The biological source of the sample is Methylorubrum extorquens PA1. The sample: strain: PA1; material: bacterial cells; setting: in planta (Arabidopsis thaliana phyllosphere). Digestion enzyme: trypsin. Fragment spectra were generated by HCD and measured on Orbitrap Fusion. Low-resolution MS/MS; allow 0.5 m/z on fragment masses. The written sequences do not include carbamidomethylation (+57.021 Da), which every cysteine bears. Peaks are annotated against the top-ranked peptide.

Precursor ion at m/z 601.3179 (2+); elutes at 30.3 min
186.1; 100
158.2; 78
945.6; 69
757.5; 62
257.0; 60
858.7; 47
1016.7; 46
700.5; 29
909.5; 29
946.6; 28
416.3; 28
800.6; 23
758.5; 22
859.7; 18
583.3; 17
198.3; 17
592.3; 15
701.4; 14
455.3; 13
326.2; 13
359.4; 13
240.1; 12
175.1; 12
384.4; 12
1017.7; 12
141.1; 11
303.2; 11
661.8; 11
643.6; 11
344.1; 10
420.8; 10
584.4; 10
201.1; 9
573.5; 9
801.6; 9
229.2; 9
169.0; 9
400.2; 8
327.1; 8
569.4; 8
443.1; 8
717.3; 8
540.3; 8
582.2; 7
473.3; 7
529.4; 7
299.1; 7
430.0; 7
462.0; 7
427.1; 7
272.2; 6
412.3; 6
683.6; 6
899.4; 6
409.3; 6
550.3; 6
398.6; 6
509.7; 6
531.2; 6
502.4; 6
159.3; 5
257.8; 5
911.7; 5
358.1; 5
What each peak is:
175.1	y1
303.2	y2
416.3	y3
529.4	y4
643.6	y5
700.5	y6
757.5	y7
858.7	y8
430.0	y8++
945.6	y9
473.3	y9++
1016.7	y10
186.1	b2
257.0	b3
344.1	b4
502.4	b6
899.4	b10
683.6	y6-NH3
169.0	b2-NH3
240.1	b3-NH3
326.2	b4-H2O
427.1	b5-H2O
158.2	a2
229.2	a3
592.3	precursor-H2O++
701.4	y6 isotope
758.5	y7 isotope
859.7	y8 isotope
946.6	y9 isotope
1017.7	y10 isotope
Suggested sequence: NAASTGGNLLQR (99%)
Mods: none
Elemental formula: C48H84N18O18
Precursor mass error: +0.1 ppm
Bonds covered: 10 of 11
Neutral mass: 1200.621 Da